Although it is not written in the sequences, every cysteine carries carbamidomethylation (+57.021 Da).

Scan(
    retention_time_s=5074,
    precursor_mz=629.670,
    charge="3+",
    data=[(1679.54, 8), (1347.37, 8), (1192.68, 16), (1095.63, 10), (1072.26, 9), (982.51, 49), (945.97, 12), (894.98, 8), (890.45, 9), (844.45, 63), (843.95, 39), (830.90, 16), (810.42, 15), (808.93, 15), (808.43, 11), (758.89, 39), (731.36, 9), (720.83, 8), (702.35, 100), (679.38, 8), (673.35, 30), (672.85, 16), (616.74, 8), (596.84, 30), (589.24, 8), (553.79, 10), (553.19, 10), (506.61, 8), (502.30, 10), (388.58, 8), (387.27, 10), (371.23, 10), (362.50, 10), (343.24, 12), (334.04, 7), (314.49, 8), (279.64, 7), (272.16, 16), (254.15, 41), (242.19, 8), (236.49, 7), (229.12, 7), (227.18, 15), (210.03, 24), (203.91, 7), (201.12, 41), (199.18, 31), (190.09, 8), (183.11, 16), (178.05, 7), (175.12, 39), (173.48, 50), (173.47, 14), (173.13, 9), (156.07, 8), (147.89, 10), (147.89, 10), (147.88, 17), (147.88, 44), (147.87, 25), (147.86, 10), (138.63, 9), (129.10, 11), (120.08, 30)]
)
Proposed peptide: VTAVIPAEGFERDDVLR (0.99)
Modified residues: none
Molecular formula: C83H135N23O27
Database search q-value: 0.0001
Source protein: P-type Zn(2+) transporter (DVU_3332, Q725U3)
Stretches of unproven order: V1-T2, P6-E8, G9-D13, V15-L16
Fragment matches: imm. F (120.08), a2 (173.13), y1 (175.12), b2-18 (183.11), b2 (201.12), b3-18 (254.15), b3 (272.16), a4 (343.24), b4 (371.23), y3 (387.27), y4 (502.30), y9^2 (553.79), y12^2 (702.35), y13^2 (758.89), y14^2 (808.43), y14^2+i (808.93), y15^2 (843.95), y15^2+i (844.45)

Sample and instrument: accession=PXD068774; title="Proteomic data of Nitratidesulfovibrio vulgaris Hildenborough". The sample was sourced from Nitratidesulfovibrio vulgaris str. Hildenborough. Experimental condition: strain: Hildenborough DSM 644; material: whole cell pellet; treatment: no sulfamethoxazole; dose: 0 µM; medium: hydrogen, acetate, sulfate; time: day 31, late stationary phase; extract: tryptic digest of crude extract. The peptides result from digestion with trypsin. Instrument: Orbitrap Fusion, HCD.